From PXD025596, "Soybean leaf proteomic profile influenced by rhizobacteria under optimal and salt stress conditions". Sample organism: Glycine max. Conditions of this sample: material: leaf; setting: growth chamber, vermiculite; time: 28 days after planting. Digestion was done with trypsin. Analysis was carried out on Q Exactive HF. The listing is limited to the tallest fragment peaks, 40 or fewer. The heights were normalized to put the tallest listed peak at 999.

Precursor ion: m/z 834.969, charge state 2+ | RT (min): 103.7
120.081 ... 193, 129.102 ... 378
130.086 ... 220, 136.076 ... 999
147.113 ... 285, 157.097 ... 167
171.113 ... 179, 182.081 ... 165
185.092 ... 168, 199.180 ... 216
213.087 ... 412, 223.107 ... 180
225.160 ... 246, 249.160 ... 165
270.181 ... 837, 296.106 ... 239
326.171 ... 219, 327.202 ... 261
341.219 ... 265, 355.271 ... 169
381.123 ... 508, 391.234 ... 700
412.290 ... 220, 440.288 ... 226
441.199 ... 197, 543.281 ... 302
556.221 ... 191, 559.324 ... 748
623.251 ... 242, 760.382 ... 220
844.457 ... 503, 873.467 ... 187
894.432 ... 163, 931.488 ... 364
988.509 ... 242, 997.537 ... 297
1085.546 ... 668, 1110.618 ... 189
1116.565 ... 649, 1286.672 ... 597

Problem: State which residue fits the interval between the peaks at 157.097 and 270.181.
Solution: The distance between the peaks is 113.084, which fits the residue mass of leucine or isoleucine (L/I), 113.084.

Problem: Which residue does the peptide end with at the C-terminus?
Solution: It is lysine (K).

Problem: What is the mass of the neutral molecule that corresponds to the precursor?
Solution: Subtract 1.00728 from the m/z and multiply the result by 2: 1667.923 Da.

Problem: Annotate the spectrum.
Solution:
- y1 +K, 147.113
- y3 +PF, 391.234
- y5 +PA, 559.324
- y8 +PST, 844.457
- y9 +S, 931.488
- y11 +GQ, 1116.565
- y13 +GL, 1286.672
- b2 +VG, 157.097
- b3 +L, 270.181
- b5 +IG, 440.288
- b12, 1110.618
- y1-NH3, 130.086
- a2, 129.102
- a5, 412.290
- int. GL, 171.113
- int. SP, 185.092
- int. GLIG, 341.219
- Imm-F, 120.081

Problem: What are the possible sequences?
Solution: VGLIGLGQSPSTPAPFK - 0.99

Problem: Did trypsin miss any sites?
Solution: None were missed.

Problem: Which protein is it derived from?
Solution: Cytosol aminopeptidase domain-containing protein (LOC100787686, I1JGP8), residues 143 to 159.

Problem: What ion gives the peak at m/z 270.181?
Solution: For m/z 270.181, the assignment is b3: the first 3 residues (VGL), charge 1+.